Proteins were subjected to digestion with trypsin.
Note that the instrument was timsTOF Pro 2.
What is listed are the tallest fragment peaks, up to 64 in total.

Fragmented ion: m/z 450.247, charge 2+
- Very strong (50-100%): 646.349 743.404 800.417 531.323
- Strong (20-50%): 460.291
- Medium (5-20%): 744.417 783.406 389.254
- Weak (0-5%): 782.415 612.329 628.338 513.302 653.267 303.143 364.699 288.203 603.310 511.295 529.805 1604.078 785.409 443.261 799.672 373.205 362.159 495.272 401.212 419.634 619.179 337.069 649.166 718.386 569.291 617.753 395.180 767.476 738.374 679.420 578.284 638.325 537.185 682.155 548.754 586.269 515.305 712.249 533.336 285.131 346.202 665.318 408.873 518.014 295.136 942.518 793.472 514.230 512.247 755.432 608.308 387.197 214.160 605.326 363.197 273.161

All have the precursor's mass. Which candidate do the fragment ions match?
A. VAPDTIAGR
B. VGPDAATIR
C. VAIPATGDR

VGPDAATIR, candidate B.

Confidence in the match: confident, 99%
Annotation: 288.203 is y2; 363.197 is y7-18^2; 389.254 is y3; 443.261 is y4-17; 460.291 is y4; 531.323 is y5; 569.291 is PDAATI internal; 628.338 is y6-18; 646.349 is y6; 743.404 is y7; 782.415 is y8-18; 783.406 is y8-17; 800.417 is y8